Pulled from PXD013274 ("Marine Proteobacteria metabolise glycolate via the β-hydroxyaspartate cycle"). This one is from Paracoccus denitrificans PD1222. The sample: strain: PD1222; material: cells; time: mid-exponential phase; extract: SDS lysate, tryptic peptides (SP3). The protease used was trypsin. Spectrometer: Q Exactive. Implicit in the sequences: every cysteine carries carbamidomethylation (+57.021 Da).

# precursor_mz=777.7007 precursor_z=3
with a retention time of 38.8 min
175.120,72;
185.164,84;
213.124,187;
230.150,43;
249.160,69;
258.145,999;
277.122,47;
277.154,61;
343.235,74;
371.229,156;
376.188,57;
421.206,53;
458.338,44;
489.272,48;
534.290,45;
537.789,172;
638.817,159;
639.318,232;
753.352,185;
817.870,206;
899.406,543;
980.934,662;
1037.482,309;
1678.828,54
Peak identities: 175.120 (y1) | 230.150 (a3) | 249.160 (int. IY-CO) | 258.145 (b3) | 277.154 (int. IY) | 343.235 (a4) | 371.229 (b4) | 489.272 (y4) | 534.290 (b5) | 537.789 (y9^2) | 638.817 (y11^2) | 639.318 (y11^2 iso1) | 753.352 (y13^2) | 817.870 (y14^2) | 899.406 (y15^2) | 980.934 (y16^2) | 1037.482 (y17^2)
ID: TGVIYYENDSDVNESRVQSR, probability 90%
Formula: C97H151N29O38
Matched intensity: 88%
Bond coverage: 9 of 19
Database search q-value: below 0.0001
Protein match: Outer membrane porin (Pden_2763, A1B5Q3)
Residues: 76-95
Organism: Paracoccus denitrificans
Measured neutral mass: 2330.080 Da
Stretches of unproven order: T1-V3, N8-D9, S10-D11, V12-R16, V17-S19